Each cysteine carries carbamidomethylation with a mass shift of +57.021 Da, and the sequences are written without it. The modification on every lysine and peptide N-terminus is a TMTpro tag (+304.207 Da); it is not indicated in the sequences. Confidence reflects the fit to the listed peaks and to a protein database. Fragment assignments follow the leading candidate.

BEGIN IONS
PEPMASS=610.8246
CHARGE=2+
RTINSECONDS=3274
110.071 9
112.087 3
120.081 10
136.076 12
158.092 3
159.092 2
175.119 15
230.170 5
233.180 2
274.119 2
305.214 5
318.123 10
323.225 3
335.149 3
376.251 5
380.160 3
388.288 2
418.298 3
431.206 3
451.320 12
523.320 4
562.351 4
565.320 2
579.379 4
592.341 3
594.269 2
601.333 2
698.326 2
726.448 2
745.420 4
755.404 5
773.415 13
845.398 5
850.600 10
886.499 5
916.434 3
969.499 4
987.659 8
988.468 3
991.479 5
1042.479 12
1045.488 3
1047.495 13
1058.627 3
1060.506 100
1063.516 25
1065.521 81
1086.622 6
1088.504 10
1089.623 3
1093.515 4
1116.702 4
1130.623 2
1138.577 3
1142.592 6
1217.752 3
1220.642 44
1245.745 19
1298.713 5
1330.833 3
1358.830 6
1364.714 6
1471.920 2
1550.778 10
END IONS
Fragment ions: 112.087: R-NH3 immonium, 120.081: F immonium, 136.076: Y immonium, 158.092: y1-NH3, 175.119: y1, 305.214: tag ion, 318.123: y2-NH3, 335.149: y2, 376.251: b1, 431.206: y3-NH3, 523.320: b2, 592.341: b3-H2O, 594.269: y4-NH3, 698.326: y5, 745.420: a4, 755.404: b4-H2O, 773.415: b4, 845.398: y6, 886.499: b5, 1220.642: parent
Putative IDs: {"AFSYICR": "99%"}
Chemical formula: C49[13C]7H86N12[15N]2O14S; Calculated monoisotopic mass: 1219.6344 Da; Explained intensity: 27%; Bond coverage: 5 of 6; Order not shown by the fragments: S3-Y4

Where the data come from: Taxonomy: Rattus norvegicus. Sample details: material: hippocampus; time: young adult (8 weeks old at start); tmt mix: ethanol gavage and water gavage rats; fraction: 13. Digested with trypsin. The instrument used was Q Exactive HF.